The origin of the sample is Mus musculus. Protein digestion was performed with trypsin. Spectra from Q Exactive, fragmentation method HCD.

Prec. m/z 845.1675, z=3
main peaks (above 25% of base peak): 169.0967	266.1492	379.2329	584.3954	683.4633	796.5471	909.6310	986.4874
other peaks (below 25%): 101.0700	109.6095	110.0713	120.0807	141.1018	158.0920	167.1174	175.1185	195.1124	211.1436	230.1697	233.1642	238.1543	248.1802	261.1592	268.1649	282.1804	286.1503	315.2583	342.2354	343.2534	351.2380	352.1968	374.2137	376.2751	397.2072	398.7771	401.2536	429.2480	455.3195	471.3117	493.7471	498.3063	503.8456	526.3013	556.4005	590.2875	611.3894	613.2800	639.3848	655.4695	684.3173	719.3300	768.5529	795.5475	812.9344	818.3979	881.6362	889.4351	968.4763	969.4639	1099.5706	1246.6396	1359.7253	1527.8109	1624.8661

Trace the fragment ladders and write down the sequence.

The neutral mass is 2532.481 Da for the 3+ precursor at m/z 845.1675.

Reading from the C-terminal end, the y series starts at water plus a proton (19.018):
y1 175.1185: +156.1007 = R
y3 374.2137: +199.0952 = a gap consistent with A + Q
y5 590.2875: +216.0738 = a gap consistent with D + T, or E + S
y6 719.3300: +129.0425 = E
y7 818.3979: +99.0679 = V
y8 889.4351: +71.0372 = A
y9 986.4874: +97.0523 = P
y10 1099.5706: +113.0832 = L/I
y11 1246.6396: +147.0690 = F
y12 1359.7253: +113.0857 = L/I
y14 1527.8109: +168.0856 = a gap consistent with A + P
y15 1624.8661: +97.0552 = P
What remains between the final y ion and the whole peptide (MH+)? 908.62 = an unresolved gap

b series, read from the N-terminus, beginning at a proton (1.007):
b1 343.2534: +342.2461 = L/I with the terminal +229.16
b2 471.3117: +128.0583 = Q
b3 584.3954: +113.0837 = L/I
b4 683.4633: +99.0679 = V
b5 796.5471: +113.0838 = L/I
b6 909.6310: +113.0839 = L/I

What the steps support is [TMT6plex]-LQLVLLP<gap 168.0856>LFLPAVE<gap 216.0738><gap 199.0952>R; they leave the rest open. L is written for L/I.

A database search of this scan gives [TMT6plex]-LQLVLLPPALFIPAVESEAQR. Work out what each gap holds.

- PA: calculated 168.090, observed 168.0856
- SE: calculated 216.075, observed 216.0738
- AQ: calculated 199.096, observed 199.0952
The peptide's calculated mass is 2532.488 Da.

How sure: 99%
Explained peaks:
101.0700 Q immonium
120.0807 F immonium
141.1018 PA-CO internal
158.0920 y1-NH3
167.1174 PP-CO internal
169.0967 PA internal
175.1185 y1
195.1124 PP internal
211.1436 LP internal
230.1697 intact tag
233.1642 LF-CO internal
261.1592 LF internal
266.1492 PPA internal
268.1649 PAV internal
282.1804 PAL internal
286.1503 y2-NH3
315.2583 a1
343.2534 b1
374.2137 y3
379.2329 LPPA internal
397.2072 PAVE internal
429.2480 PALF internal
471.3117 b2
493.7471 y9 2+
526.3013 PPALF internal
556.4005 a3
584.3954 b3
590.2875 y5
613.2800 PAVESE internal
639.3848 PPALFI internal
655.4695 a4
683.4633 b4
719.3300 y6
768.5529 a5
796.5471 b5
812.9344 y15 2+
818.3979 y7
881.6362 a6
889.4351 y8
909.6310 b6
968.4763 y9-H2O
969.4639 y9-NH3
986.4874 y9
1099.5706 y10
1246.6396 y11
1359.7253 y12
1527.8109 y14
1624.8661 y15